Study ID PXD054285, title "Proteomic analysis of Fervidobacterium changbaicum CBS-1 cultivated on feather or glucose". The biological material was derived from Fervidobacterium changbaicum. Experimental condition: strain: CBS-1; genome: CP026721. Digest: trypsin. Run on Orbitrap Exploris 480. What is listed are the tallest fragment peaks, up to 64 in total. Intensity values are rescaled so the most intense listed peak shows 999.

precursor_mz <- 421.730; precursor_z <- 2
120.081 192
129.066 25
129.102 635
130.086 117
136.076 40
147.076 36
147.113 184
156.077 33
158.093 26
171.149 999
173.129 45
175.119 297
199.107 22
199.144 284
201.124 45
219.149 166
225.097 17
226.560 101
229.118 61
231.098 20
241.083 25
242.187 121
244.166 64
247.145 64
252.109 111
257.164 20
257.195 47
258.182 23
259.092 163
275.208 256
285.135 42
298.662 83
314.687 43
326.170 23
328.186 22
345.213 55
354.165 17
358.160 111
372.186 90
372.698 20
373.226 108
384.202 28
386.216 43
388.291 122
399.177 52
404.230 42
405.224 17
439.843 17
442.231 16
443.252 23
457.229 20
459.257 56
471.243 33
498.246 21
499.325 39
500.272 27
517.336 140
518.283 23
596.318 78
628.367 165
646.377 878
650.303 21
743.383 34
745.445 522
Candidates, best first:
1) VFHNPTK (prob. 70%)
Peaks accounted for:
120.081: imm F
129.102: y1-H2O
130.086: y1-NH3
147.113: y1
219.149: a2
247.145: b2
298.662: y5²⁺
328.186: y3-NH3
345.213: y3
384.202: b3
442.231: y4-NH3
459.257: y4
498.246: b4
596.318: y5
743.383: y6